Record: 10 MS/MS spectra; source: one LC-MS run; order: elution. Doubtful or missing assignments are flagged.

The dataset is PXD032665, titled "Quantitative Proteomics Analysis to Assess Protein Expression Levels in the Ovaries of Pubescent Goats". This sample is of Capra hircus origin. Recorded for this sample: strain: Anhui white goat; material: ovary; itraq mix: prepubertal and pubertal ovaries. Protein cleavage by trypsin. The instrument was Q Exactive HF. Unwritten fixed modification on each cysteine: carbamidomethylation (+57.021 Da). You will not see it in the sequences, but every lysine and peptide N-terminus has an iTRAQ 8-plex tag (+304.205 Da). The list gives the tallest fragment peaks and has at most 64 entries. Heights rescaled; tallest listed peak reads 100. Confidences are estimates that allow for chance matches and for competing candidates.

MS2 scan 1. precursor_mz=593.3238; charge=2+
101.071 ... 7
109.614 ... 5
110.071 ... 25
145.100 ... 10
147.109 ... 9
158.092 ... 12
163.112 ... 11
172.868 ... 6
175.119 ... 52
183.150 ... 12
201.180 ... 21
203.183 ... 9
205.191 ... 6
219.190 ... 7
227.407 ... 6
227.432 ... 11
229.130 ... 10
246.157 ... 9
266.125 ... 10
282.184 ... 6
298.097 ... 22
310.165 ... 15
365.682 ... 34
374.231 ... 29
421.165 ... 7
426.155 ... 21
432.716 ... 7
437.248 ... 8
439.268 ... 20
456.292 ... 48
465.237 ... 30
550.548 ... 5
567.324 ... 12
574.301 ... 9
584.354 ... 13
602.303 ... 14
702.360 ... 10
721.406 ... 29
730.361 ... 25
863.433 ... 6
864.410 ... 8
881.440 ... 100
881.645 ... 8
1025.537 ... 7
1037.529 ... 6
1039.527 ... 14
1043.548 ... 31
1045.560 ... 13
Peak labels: 175.119: y1 +R | 246.157: y2 +A | 456.292: y4 +PL | 584.354: y5 +Q | 721.406: y6 +H | 465.237: b1 +C | 602.303: b2 +H | 730.361: b3 +Q | 158.092: y1-NH3 | 229.130: y2-NH3 | 439.268: y4-NH3 | 567.324: y5-NH3 | 437.248: a1 | 574.301: a2 | 702.360: a3 | 266.125: internal-HQ | 282.184: internal-PLA | 101.071: imm(Q) | 110.071: imm(H)
Candidate: CHQPLAR
Assignment confidence: high
Other candidates: none in contention

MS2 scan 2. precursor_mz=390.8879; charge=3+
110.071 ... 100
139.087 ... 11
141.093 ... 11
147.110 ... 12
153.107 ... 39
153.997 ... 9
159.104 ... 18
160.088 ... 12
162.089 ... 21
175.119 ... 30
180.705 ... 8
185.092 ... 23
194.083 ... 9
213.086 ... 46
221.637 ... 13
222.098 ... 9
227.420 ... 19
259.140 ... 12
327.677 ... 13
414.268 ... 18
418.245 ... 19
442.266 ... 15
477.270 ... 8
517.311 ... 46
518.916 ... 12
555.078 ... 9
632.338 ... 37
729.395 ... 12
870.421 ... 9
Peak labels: 175.119: y1 +R | 418.245: y4 +AAT | 517.311: y5 +V | 632.338: y6 +D | 729.395: y7 +P | 442.266: b1 +H | 221.637: b1++ | 327.677: b3++ +PD | 259.140: y2-NH3 | 414.268: a1 | 185.092: internal-PD-CO | 213.086: internal-PD | 110.071: imm(H)
Candidate: HPDVAATR
Assignment confidence: high
Other candidates: none in contention

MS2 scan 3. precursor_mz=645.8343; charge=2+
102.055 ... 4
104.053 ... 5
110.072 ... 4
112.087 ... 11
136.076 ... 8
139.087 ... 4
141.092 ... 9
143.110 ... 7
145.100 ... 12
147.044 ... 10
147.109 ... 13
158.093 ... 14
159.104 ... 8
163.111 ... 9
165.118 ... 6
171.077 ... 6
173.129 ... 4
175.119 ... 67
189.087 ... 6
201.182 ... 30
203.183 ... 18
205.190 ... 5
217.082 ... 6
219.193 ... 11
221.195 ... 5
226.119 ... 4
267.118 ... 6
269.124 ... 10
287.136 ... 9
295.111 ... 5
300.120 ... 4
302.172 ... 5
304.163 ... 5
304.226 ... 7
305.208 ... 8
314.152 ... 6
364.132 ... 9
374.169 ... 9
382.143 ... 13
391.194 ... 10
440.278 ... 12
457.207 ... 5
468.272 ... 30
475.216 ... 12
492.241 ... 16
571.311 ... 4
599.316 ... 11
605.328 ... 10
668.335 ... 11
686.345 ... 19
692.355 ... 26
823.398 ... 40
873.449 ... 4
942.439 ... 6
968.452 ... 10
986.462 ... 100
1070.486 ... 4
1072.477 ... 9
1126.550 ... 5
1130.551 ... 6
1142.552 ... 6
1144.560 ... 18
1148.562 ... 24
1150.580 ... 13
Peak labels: 175.119: y1 +R | 304.163: y2 +E | 391.194: y3 +S | 492.241: y4 +T | 605.328: y5 +I | 692.355: y6 +S | 823.398: y7 +M | 468.272: b1 +Y | 599.316: b2 +M | 686.345: b3 +S | 158.093: y1-NH3 | 287.136: y2-NH3 | 374.169: y3-NH3 | 475.216: y4-NH3 | 668.335: b3-H2O | 440.278: a1 | 171.077: internal-TS-H2O | 189.087: internal-TS | 217.082: internal-SE | 302.172: internal-SIT | 102.055: imm(E) | 104.053: imm(M) | 112.087: imm(R-NH3) | 136.076: imm(Y)
Candidate: YMSITSER
Assignment confidence: high
Other candidates: none in contention

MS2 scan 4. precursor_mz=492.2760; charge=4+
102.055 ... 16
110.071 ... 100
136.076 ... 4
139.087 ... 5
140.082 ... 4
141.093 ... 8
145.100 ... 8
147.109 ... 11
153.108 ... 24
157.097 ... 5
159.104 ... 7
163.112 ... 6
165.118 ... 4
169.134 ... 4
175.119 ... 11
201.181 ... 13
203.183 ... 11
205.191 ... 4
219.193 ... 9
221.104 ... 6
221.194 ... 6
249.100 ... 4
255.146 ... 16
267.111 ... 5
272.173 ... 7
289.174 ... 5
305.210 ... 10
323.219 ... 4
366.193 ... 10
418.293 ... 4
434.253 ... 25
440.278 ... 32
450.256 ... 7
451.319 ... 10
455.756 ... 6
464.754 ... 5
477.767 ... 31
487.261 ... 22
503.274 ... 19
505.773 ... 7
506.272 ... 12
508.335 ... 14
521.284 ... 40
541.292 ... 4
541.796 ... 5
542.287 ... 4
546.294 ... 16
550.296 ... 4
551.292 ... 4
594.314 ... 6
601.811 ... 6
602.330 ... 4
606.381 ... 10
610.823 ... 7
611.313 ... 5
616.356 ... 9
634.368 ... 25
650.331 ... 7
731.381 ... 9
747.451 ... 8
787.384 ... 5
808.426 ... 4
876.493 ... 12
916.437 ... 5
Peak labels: 451.319: y1 +K | 508.335: y2 +G | 594.314: b3 +ASM | 731.381: b4 +H | 366.193: b4++ | 550.296: b8++ | 505.773: b7-H2O++ | 541.292: b8-H2O++ | 110.071: imm(H) | 305.210: cleaved tag
Candidate: ASMHPVTAM[+15.9949]LVGK
Assignment confidence: low
Other candidates: ESISSHCVKGPR picked at isotope +1 (very low)

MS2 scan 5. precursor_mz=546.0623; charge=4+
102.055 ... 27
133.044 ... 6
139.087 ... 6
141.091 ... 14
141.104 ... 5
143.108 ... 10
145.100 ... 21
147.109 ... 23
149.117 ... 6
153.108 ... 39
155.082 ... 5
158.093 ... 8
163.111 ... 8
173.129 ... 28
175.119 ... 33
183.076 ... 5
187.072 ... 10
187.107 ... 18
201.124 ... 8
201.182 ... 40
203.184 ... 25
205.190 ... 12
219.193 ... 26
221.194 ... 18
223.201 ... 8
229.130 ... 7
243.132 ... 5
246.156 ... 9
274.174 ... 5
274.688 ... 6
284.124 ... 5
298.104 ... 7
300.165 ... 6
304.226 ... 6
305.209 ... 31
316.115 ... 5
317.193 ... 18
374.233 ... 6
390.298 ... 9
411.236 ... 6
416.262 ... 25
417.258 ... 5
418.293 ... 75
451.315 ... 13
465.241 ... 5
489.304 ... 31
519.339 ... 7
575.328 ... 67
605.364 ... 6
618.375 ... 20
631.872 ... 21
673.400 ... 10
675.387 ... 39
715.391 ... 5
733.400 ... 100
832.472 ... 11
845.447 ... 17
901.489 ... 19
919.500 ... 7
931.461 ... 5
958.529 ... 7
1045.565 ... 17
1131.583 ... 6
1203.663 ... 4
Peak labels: 175.119: y1 +R | 246.156: y2 +A | 317.193: y3 +A | 416.262: y4 +V | 489.304: y6++ +KE | 575.328: y8++ +GD | 631.872: y9++ +L | 675.387: y10++ +S | 418.293: b1 +L | 618.375: b3 +EA | 733.400: b4 +D | 832.472: b5 +V | 919.500: b6 +S | 158.093: y1-NH3 | 229.130: y2-NH3 | 300.165: y3-NH3 | 715.391: b4-H2O | 901.489: b6-H2O | 390.298: a1 | 519.339: a2 | 173.129: internal-SL-CO | 187.072: internal-AD | 187.107: internal-VS | 201.124: internal-SL | 298.104: internal-EAD-H2O | 316.115: internal-EAD | 102.055: imm(E)
Candidate: LEADVSLGDKEVAAR
Assignment confidence: high
Other candidates: none in contention

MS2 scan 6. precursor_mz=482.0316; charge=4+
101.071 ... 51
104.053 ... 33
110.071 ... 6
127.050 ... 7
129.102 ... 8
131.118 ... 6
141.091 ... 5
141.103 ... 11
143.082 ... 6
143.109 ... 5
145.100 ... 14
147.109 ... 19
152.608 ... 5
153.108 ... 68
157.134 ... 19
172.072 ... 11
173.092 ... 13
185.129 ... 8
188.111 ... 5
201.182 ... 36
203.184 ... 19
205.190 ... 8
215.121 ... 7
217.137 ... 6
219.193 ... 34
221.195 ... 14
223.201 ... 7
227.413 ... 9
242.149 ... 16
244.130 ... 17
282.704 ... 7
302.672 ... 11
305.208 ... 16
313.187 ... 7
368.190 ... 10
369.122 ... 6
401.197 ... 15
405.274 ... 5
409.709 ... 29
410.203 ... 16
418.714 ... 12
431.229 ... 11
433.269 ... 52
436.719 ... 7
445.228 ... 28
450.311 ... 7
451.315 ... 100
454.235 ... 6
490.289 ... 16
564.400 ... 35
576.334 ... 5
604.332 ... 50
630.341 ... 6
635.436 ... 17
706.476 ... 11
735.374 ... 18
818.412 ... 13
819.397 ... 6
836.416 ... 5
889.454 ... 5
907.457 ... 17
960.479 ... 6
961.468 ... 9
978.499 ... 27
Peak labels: 451.315: y1 +K | 564.400: y2 +L | 282.704: y2++ | 635.436: y3 +A | 706.476: y4 +A | 433.269: b1 +Q | 490.289: b2 +G | 604.332: b3 +N | 735.374: b4 +M | 836.416: b5 +T | 907.457: b6 +A | 978.499: b7 +A | 818.412: b5-H2O | 819.397: b5-NH3 | 889.454: b6-H2O | 960.479: b7-H2O | 961.468: b7-NH3 | 405.274: a1 | 576.334: a3 | 143.082: internal-AA | 157.134: internal-AL-CO | 172.072: internal-GN | 173.092: internal-TA | 185.129: internal-AL | 242.149: internal-LQ | 244.130: internal-TAA | 313.187: internal-ALQ | 101.071: imm(Q) | 104.053: imm(M)
Candidate: QGNMTAALQAALK
Assignment confidence: high
Other candidates: none in contention

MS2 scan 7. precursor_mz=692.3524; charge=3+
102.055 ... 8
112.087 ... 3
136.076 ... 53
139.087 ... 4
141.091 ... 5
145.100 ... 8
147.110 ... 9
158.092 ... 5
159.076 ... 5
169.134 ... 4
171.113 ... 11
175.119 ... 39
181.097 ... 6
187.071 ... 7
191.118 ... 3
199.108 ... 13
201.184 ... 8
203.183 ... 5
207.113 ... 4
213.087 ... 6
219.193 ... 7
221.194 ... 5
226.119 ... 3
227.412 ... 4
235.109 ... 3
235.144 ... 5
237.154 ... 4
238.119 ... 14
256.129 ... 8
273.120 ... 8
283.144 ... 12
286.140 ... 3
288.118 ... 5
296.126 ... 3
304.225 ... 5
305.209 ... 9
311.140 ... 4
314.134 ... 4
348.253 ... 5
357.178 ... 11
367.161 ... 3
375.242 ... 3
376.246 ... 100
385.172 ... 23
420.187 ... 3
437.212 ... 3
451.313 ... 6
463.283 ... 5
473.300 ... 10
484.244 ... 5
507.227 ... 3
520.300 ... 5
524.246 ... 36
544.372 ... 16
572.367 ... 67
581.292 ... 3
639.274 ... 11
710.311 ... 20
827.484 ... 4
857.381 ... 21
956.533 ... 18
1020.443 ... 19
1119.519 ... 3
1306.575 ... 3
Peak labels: 175.119: y1 +R | 437.212: y3 +FD | 524.246: y4 +S | 639.274: y5 +D | 710.311: y6 +A | 857.381: y7 +F | 1020.443: y8 +Y | 1119.519: y9 +V | 376.246: b1 +A | 473.300: b2 +P | 572.367: b3 +V | 827.484: b6 +PTG | 956.533: b7 +E | 158.092: y1-NH3 | 273.120: y2-NH3 | 420.187: y3-NH3 | 507.227: y4-NH3 | 311.140: y5-H2O++ | 348.253: a1 | 544.372: a3 | 159.076: internal-TG | 171.113: internal-PT-CO | 181.097: internal-PT-H2O | 187.071: internal-GE | 199.108: internal-PT | 207.113: internal-SF-CO | 235.109: internal-SF | 238.119: internal-PTG-H2O | 256.129: internal-PTG | 286.140: internal-GEV | 288.118: internal-TGE | 385.172: internal-PTGE | 581.292: internal-PVPTGE | 102.055: imm(E) | 112.087: imm(R-NH3) | 136.076: imm(Y)
Candidate: APVPTGEVYFADSFDR
Assignment confidence: high
Other candidates: none in contention

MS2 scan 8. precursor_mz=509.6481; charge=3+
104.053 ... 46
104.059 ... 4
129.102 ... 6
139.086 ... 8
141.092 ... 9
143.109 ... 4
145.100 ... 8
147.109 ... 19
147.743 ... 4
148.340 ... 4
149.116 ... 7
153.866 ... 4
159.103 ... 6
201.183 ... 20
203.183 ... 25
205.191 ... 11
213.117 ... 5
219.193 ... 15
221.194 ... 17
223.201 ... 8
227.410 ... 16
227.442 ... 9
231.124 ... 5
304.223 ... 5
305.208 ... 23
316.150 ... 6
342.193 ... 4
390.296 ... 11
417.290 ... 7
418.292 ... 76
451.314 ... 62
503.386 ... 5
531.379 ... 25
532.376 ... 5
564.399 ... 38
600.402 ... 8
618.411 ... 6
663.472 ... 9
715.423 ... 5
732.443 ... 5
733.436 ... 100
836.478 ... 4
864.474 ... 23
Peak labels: 451.314: y1 +K | 564.399: y2 +L | 663.472: y3 +V | 418.292: b1 +I | 531.379: b2 +L | 618.411: b3 +S | 733.436: b4 +D | 864.474: b5 +M | 600.402: b3-H2O | 715.423: b4-H2O | 390.296: a1 | 503.386: a2 | 836.478: a5 | 316.150: internal-LSD | 104.053: imm(M) | 305.208: cleaved tag
Candidate: ILSDMVLK
Assignment confidence: high
Other candidates: none in contention

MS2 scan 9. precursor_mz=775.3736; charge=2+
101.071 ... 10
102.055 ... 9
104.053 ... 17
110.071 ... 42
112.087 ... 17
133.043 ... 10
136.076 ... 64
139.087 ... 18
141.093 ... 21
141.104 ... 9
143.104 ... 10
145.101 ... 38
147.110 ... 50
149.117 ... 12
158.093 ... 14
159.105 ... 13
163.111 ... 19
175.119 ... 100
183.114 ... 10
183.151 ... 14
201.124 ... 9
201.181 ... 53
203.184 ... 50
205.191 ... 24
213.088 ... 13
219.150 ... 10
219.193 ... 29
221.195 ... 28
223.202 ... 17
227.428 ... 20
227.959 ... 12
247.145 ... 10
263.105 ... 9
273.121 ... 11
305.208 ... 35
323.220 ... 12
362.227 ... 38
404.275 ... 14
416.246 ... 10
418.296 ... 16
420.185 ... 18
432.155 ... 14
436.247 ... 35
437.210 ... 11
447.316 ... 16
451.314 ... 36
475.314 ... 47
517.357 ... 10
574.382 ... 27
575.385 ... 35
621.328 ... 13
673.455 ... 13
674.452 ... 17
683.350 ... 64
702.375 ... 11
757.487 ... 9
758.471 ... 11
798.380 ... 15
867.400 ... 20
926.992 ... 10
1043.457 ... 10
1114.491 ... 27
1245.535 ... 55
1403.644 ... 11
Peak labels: 175.119: y1 +R | 437.210: y3 +FD | 683.350: y5 +FV | 798.380: y6 +D | 1043.457: y8 +NM | 1114.491: y9 +A | 436.247: b1 +M | 621.328: b3 +AN | 867.400: b5 +MD | 158.093: y1-NH3 | 273.121: y2-NH3 | 420.185: y3-NH3 | 432.155: internal-ANMD | 104.053: imm(M) | 112.087: imm(R-NH3)
Candidate: MANMDFVFDR
Assignment confidence: high
Other candidates: none in contention

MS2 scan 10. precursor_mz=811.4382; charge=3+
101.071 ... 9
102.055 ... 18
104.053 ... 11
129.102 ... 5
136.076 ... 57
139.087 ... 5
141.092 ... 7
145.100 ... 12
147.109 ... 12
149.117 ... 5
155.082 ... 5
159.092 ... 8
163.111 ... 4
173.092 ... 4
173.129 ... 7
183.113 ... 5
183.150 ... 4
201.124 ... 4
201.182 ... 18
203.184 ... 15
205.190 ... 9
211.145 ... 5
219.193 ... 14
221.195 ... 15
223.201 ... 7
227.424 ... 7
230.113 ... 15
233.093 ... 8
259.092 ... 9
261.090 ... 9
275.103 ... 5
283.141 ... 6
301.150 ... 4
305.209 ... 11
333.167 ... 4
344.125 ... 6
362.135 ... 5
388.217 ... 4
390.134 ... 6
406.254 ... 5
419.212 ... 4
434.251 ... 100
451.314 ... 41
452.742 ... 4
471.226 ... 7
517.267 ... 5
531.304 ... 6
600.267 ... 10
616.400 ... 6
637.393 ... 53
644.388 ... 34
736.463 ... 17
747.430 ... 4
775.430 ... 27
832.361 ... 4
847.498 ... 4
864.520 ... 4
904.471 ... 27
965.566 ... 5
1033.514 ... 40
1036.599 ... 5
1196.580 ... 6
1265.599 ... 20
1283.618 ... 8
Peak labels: 451.314: y1 +K | 637.393: y2 +W | 736.463: y3 +V | 864.520: y4 +Q | 965.566: y5 +T | 1036.599: y6 +A | 434.251: b1 +E | 531.304: b2 +P | 644.388: b3 +L | 775.430: b4 +M | 904.471: b5 +E | 1033.514: b6 +E | 1196.580: b7 +Y | 1283.618: b8 +S | 847.498: y4-NH3 | 1265.599: b8-H2O | 406.254: a1 | 616.400: a3 | 747.430: a4 | 155.082: internal-AT-H2O | 173.092: internal-AT | 173.129: internal-SI-CO | 183.113: internal-SI-H2O | 183.150: internal-PL-CO | 201.124: internal-SI | 211.145: internal-PL | 230.113: internal-TQ | 233.093: internal-ME-CO | 259.092: internal-EE | 261.090: internal-ME | 301.150: internal-ATQ | 390.134: internal-MEE | 471.226: internal-PLME | 600.267: internal-PLMEE | 101.071: imm(Q) | 102.055: imm(E) | 104.053: imm(M) | 136.076: imm(Y) | 159.092: imm(W) | 305.209: cleaved tag
Candidate: EPLMEEYSIATQVWK
Assignment confidence: high
Other candidates: none in contention